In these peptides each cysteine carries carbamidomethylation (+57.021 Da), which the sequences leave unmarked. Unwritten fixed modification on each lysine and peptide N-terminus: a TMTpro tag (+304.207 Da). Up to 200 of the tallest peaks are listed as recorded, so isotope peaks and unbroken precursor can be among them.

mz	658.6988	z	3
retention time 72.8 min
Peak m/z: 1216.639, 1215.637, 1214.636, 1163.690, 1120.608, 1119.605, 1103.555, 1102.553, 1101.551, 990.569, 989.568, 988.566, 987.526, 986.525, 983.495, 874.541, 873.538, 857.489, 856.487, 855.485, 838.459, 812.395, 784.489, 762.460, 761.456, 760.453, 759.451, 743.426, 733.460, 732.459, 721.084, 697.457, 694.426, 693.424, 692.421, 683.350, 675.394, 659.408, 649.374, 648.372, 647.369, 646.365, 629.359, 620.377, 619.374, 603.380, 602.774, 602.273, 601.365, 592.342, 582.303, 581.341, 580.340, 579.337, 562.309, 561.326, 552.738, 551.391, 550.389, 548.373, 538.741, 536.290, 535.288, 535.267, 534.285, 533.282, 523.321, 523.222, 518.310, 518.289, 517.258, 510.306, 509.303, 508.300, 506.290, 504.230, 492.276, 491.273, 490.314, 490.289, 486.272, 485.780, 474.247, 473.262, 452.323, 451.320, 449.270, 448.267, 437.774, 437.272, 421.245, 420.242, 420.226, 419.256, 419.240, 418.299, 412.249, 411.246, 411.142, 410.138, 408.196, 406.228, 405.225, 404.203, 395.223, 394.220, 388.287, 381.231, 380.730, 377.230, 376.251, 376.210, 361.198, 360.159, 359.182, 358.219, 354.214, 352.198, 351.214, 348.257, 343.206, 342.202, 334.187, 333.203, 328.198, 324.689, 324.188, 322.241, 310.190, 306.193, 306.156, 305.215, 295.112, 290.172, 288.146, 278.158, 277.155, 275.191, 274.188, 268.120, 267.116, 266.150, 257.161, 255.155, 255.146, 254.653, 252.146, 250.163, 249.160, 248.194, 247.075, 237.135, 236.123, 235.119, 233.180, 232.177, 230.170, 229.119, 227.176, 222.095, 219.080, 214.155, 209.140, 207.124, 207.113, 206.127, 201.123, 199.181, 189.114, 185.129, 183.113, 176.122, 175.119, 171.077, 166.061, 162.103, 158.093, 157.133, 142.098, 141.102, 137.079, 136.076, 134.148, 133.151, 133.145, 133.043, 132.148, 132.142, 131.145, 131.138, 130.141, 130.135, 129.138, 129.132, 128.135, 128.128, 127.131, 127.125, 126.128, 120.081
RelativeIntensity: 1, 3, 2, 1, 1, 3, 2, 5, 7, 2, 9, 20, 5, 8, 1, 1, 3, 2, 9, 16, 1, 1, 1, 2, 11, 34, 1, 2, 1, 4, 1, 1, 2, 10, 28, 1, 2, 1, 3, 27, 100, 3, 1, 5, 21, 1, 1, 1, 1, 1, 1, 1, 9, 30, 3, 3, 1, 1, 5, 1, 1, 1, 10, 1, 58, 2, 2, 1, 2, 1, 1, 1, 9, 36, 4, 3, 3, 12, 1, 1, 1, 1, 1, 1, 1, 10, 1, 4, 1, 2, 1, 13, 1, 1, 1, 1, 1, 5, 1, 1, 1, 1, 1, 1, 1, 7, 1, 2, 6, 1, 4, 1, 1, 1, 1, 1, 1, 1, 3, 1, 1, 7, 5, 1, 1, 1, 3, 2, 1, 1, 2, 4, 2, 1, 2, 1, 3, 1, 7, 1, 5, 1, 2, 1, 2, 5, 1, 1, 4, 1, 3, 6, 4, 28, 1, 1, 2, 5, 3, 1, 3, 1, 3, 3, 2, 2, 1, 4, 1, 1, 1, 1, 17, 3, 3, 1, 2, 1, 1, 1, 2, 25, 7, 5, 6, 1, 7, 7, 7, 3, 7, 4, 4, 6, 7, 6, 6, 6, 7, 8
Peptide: DNLLLDMYLAPHVR
Confidence: 99%
Could also be: -
Modified residues: only the fixed ones
Elemental formula: C83[13C]7H145N21[15N]2O24S
Calculated monoisotopic mass: 1973.0729 Da
Error: +0.8 ppm
Intensity explained: 86%
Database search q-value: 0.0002
Protein match: COP9 signalosome complex subunit 1 (Gps1, P97834)
Taxon: Rattus norvegicus
Measured neutral mass: 1973.075 Da
Peaks accounted for: reporter at 126.128; reporter at 127.125; reporter at 127.131; reporter at 128.128; reporter at 128.135; reporter at 129.132; reporter at 129.138; reporter at 130.135; reporter at 130.141; reporter at 131.138; reporter at 131.145; reporter at 132.142; reporter at 132.148; reporter at 133.145; reporter at 133.151; reporter at 134.148; Imm-Y at 136.076; Imm-Y 13C at 137.079; int(LA-CO) at 157.133; y_1-NH3 at 158.093; y_1 at 175.119; y_1 13C at 176.122; int(LA) at 185.129; int(LL-CO) at 199.181; int(LD-CO) at 201.123; y_3^2 at 206.127; int(PH-CO) at 207.124; int(HV-CO) at 209.140; int(DM-CO) at 219.080; int(LL) at 227.176; int(LD) at 229.119; int(PH) at 235.119; int(PH) 13C at 236.123; int(HV) at 237.135; int(DM) at 247.075; int(YL-CO) at 249.160; int(YL-CO) 13C at 250.163; y_4^2 at 254.653; y_4^2 13C at 255.155; y_2-NH3 at 257.161; int(MY-CO) at 267.116; int(MY-CO) 13C at 268.120; y_2 at 274.188; y_2 13C at 275.191; int(YL) at 277.155; int(YL) 13C at 278.158; y_5^2 at 290.172; int(MY) at 295.112; whole tag at 305.215; int(APH) at 306.156; int(PHV) at 334.187; int(LLD) at 342.202; int(LLD) 13C at 343.206; int(LDM) at 360.159; y_3-NH3 at 394.220; y_3-NH3 13C at 395.223; int(APHV) at 405.225; int(APHV) 13C at 406.228; int(MYL) at 408.196; int(DMY) at 410.138; int(DMY) 13C at 411.142; y_3 at 411.246; y_3 13C at 412.249; int(LAPH) at 419.240; b_1 at 420.242; b_1 13C at 421.245; y_4-H2O at 490.289; y_4-NH3 at 491.273; y_4-NH3 13C at 492.276; a_2 at 506.290; y_4 at 508.300; y_4 13C at 509.303; y_4 13C2 at 510.306; b_2-NH3 at 517.258; int(LDMY) at 523.222; b_2 at 534.285; b_2 13C at 535.288; b_2 13C2 at 536.290; y_5-NH3 at 562.309; y_5 at 579.337; y_5 13C at 580.340; y_5 13C2 at 581.341; a_3 at 619.374; a_3 13C at 620.377; b_3-H2O at 629.359; b_3 at 647.369; b_3 13C at 648.372; b_3 13C2 at 649.374; y_6-NH3 at 675.394; y_6 at 692.421; y_6 13C at 693.424; y_6 13C2 at 694.426; a_4 at 732.459; a_4 13C at 733.460; b_4-NH3 at 743.426; b_4 at 760.453; b_4 13C at 761.456; b_4 13C2 at 762.460; y_7-NH3 at 838.459; y_7 at 855.485; y_7 13C at 856.487; y_7 13C2 at 857.489; b_5 at 873.538; b_5 13C at 874.541; y_8 at 986.525; y_8 13C at 987.526; b_6 at 988.566; b_6 13C at 989.568; b_6 13C2 at 990.569; y_9 at 1101.551; y_9 13C at 1102.553; y_9 13C2 at 1103.555; b_7 at 1119.605; b_7 13C at 1120.608; y_10 at 1214.636; y_10 13C at 1215.637; y_10 13C2 at 1216.639

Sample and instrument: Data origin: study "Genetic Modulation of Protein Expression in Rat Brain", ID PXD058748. Species of origin: Rattus norvegicus. Enzyme: trypsin. The measurements used Orbitrap Fusion as the mass spectrometer and HCD for fragmentation.